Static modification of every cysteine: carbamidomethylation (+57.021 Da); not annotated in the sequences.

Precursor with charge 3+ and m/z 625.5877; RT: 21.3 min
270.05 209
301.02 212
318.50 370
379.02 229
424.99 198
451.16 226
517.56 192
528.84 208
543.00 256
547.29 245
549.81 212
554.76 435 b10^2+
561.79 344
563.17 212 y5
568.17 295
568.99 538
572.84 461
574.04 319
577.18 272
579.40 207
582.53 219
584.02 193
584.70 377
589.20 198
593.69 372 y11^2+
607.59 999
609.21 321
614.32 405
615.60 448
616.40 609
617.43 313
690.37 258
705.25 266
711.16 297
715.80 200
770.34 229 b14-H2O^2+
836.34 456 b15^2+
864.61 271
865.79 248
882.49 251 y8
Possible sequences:
  SCREGVCGSDGM(ox)NMNGK (confidence 80%)
  SCREGVCGSDGMNM(ox)NGK (confidence 20%)
The peaks do not settle the modification site.

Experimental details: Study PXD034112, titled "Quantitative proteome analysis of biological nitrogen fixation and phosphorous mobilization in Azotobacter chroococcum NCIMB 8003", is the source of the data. Experimental condition: organism: Azotobacter chroococcum; strain: NCIMB 8003; material: cells. Digest: trypsin. MS2 spectra: CID, acquired on Orbitrap Fusion. Fragment tolerance: 0.5 m/z.